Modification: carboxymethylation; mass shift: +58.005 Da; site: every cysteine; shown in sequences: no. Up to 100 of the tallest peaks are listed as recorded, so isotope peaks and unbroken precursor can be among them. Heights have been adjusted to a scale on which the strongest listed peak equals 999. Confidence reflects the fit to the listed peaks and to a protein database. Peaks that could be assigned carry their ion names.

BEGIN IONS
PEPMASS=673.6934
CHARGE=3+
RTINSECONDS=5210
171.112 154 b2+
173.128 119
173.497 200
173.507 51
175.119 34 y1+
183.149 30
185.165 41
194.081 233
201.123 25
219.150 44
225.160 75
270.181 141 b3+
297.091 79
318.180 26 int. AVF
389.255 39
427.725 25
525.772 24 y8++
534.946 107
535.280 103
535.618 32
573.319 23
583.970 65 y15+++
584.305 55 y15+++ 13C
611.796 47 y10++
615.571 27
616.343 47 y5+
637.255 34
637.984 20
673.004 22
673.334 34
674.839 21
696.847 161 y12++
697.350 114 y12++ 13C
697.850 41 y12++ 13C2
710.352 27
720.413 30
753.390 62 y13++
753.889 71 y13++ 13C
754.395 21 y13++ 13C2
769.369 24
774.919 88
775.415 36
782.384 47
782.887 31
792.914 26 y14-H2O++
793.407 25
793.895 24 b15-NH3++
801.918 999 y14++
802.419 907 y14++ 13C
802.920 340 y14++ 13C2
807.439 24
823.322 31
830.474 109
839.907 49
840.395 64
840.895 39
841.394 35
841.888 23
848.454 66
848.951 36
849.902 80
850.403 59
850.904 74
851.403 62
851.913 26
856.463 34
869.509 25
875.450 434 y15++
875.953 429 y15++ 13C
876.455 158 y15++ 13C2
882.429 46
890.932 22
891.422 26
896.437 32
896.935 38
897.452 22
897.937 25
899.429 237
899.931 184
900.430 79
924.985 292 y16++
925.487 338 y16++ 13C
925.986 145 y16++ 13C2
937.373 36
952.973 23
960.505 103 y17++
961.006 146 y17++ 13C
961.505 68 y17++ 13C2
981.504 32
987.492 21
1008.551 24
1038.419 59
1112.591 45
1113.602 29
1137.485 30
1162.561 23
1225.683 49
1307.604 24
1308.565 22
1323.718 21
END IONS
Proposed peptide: VAVFPIGIGDRYDEAQLR
Assignment confidence: 0.99
Alternatives: none
Calculated mass: 2018.0585 Da
Precursor mass error: -0.1 ppm
Matched intensity: 60%
Cleavages seen: 10 of 17
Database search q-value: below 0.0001
Precursor neutral mass: 2018.058 Da

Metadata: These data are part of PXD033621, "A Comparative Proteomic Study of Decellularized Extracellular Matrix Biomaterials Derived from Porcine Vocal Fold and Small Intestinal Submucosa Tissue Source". Organism: Sus scrofa. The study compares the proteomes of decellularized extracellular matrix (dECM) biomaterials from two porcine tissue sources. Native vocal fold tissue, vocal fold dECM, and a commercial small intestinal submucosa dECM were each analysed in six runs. Experimental condition: material: vocal fold; treatment: decellularized. The digesting enzyme was trypsin. Acquired on Orbitrap Fusion.